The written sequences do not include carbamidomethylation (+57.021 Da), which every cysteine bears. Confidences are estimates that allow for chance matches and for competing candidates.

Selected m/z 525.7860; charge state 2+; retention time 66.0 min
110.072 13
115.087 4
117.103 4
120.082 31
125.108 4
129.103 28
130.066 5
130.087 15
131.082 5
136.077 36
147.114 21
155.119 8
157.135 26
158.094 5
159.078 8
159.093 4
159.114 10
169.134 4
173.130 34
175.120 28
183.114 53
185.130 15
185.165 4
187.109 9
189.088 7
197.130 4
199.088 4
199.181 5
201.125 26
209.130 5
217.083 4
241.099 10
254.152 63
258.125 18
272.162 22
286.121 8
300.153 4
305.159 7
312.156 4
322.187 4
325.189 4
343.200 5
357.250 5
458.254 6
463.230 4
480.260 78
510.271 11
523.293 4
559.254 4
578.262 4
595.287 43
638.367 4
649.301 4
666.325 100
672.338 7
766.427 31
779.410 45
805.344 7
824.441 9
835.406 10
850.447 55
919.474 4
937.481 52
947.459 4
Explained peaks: 175.120: y1 | 322.187: y2 | 480.260: y4 | 595.287: y5 | 666.325: y6 | 779.410: y7 | 850.447: y8 | 937.481: y9 | 201.125: b2 | 272.162: b3 | 158.094: y1-NH3 | 305.159: y2-NH3 | 463.230: y4-NH3 | 578.262: y5-NH3 | 649.301: y6-NH3 | 919.474: y9-H2O | 183.114: b2-H2O | 254.152: b3-H2O | 173.130: a2 | 131.082: int. SA-CO | 157.135: int. AL-CO | 159.078: int. SA | 185.130: int. AL | 343.200: int. SALA | 120.082: immonium F
Best hit: LSALADGTFR (0.99)
Elemental formula: C46H75N13O15
Error: +6.6 ppm
Share of listed intensity explained: 67%
Cleavages seen: 8 of 9
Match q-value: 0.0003
Observed mass: 1049.557 Da

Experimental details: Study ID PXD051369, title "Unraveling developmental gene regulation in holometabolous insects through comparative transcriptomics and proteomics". Sample species: Bombyx mori. Experimental condition: material: whole animal; time: egg, freshly laid (white); stage: egg. For digestion, trypsin was used. Fragmentation by HCD; spectra measured on Orbitrap Exploris 480.